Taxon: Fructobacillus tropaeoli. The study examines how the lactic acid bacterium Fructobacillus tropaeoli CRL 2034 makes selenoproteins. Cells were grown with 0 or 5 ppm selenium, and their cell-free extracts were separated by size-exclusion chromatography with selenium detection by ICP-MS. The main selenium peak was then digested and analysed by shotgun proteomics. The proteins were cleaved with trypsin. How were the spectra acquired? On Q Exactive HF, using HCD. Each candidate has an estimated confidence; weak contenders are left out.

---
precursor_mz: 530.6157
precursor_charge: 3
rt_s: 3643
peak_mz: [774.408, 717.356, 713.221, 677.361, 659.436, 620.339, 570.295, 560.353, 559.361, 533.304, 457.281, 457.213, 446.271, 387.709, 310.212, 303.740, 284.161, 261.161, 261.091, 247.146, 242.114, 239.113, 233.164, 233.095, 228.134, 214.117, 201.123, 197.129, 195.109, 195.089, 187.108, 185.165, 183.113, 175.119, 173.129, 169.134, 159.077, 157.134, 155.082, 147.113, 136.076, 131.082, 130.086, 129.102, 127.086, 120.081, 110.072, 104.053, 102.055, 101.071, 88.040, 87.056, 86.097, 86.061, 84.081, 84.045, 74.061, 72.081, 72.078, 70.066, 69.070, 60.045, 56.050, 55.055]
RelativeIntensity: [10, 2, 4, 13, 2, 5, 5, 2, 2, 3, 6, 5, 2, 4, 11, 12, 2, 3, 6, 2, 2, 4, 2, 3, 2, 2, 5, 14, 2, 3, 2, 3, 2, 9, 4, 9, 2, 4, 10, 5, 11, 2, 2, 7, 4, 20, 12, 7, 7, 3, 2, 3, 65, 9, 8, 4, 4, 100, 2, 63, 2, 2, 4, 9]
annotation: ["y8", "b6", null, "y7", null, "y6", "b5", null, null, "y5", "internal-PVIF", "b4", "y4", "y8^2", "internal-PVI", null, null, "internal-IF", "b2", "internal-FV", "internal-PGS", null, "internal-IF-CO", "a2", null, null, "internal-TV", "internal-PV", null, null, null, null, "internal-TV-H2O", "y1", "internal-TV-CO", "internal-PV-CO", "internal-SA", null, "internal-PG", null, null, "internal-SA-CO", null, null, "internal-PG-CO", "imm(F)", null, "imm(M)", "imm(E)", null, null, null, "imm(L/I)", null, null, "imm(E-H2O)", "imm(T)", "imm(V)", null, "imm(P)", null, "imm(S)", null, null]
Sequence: MEPVIFVPGSSATVR - very strong, 99%
Modified residues: none | Molecular formula: C71H116N18O21S | Calculated mass: 1588.8283 Da | Error: -1.9 ppm | Bonds covered: 10 of 14 | Neutral mass: 1588.825 Da